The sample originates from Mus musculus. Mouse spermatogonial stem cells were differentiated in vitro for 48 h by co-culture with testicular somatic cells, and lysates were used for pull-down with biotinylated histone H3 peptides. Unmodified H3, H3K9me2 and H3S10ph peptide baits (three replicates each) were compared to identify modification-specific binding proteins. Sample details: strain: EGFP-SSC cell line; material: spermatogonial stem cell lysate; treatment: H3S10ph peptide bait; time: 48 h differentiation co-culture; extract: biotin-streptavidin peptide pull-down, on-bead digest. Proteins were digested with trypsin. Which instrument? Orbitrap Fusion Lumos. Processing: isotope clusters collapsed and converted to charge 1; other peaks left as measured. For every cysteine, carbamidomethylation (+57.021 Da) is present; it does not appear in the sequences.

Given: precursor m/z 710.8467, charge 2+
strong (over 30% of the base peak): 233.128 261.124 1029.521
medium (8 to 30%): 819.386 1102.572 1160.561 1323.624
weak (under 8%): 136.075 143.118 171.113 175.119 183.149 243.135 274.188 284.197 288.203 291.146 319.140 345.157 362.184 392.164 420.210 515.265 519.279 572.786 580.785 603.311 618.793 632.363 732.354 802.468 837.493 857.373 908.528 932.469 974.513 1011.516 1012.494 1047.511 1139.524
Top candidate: PYMPLSEAEEVR [0.90]
Modified residues: none
Monoisotopic mass: 1419.6704 Da
Precursor error: +5.9 ppm
Explained intensity: 75%
Bonds covered: 9 of 11
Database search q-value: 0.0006
Order not shown by the fragments: A8-E10
What each peak is:
y1: 175.119
y2: 274.188
y5: 603.311
y6: 732.354
y7: 819.386
y8: 932.469
y9: 1029.521
y9(2+): 515.265
y10: 1160.561
y10(2+): 580.785
y11: 1323.624
b2: 261.124
b3: 392.164
y9-H2O: 1011.516
y9-NH3: 1012.494
a2: 233.128
imm. Y: 136.075